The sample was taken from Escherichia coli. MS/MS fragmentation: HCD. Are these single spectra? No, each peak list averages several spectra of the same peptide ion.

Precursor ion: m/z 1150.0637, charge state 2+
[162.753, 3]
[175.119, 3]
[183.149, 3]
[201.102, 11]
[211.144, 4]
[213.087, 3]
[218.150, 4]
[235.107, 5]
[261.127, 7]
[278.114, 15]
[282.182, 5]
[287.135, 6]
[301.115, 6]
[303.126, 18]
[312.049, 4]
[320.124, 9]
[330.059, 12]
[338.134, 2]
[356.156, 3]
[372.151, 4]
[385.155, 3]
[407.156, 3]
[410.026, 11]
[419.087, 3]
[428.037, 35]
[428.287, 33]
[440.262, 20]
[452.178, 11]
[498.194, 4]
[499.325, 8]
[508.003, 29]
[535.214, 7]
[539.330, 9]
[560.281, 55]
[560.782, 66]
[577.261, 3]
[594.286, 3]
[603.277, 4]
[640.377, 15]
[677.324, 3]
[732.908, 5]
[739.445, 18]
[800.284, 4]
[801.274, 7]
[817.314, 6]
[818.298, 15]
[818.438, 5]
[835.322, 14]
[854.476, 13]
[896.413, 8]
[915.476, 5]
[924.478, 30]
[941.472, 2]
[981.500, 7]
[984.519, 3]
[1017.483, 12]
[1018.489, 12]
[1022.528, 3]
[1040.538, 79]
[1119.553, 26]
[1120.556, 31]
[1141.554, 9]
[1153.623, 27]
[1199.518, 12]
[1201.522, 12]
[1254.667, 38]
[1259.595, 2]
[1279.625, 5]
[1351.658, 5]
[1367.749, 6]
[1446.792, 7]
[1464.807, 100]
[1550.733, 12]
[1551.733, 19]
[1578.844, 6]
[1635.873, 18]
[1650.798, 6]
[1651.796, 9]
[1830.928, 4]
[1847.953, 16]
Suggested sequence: SSYNPDGNPLTIGEDVTVGHKV
ID confidence: 0.99
Calculated mass: 2298.1128 Da
Fragment ions:
| m/z | ion |
|---|---|
| 183.149 | internal PL-CO |
| 211.144 | internal PL |
| 213.087 | internal PD |
| 278.114 | internal YN |
| 320.124 | b3-H2O |
| 338.134 | b3 |
| 440.262 | y4 |
| 452.178 | b4 |
| 539.330 | y5 |
| 594.286 | internal PDGNPL |
| 640.377 | y6 |
| 732.908 | y14(2+) |
| 739.445 | y7 |
| 817.314 | b8-H2O |
| 818.298 | b8-NH3 |
| 818.438 | y16(2+) |
| 835.322 | b8 |
| 854.476 | y8 |
| 915.476 | y18-H2O(2+) |
| 924.478 | y18(2+) |
| 981.500 | y19(2+) |
| 1022.528 | y10-H2O |
| 1040.538 | y10 |
| 1141.554 | precursor-NH3(2+) |
| 1153.623 | y11 |
| 1254.667 | y12 |
| 1259.595 | b12 |
| 1367.749 | y13 |
| 1446.792 | y14-H2O |
| 1464.807 | y14 |
| 1578.844 | y15 |
| 1635.873 | y16 |
| 1830.928 | y18-NH3 |
| 1847.953 | y18 |